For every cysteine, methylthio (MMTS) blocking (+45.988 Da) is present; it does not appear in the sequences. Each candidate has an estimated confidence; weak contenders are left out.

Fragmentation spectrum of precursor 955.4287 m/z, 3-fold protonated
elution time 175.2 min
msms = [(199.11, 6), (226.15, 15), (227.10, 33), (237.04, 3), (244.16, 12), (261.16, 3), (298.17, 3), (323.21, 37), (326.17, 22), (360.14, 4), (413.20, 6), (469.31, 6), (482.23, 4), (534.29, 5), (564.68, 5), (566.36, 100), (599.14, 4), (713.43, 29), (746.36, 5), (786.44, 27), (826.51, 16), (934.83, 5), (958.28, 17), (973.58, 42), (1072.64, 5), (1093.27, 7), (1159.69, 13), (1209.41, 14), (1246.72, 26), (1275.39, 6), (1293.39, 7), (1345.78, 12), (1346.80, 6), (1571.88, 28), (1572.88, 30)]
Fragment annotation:
226.15,y2-H2O
244.16,y2
323.21,int PPK
469.31,y4
566.36,y5
713.43,y6
826.51,y7
973.58,y8
1072.64,y9
1159.69,y10
Candidates, best first:
  CCVECPPCPAPPVAGPSVFLFPPKPK, probable
Modifications: only the fixed ones
Precursor error: +1.7 ppm
Matched intensity: 49%
Protein's organism: Homo sapiens

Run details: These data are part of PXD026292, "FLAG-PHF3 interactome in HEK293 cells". The sample under study is from Homo sapiens. The sample: strain: HEK293T; material: cells (anti-FLAG immunoprecipitate); time: 48 h after transfection; extract: glycine eluate, trypsin digest. The protease used was trypsin. The mass spectrometer used was Q Exactive, with HCD as the fragmentation method.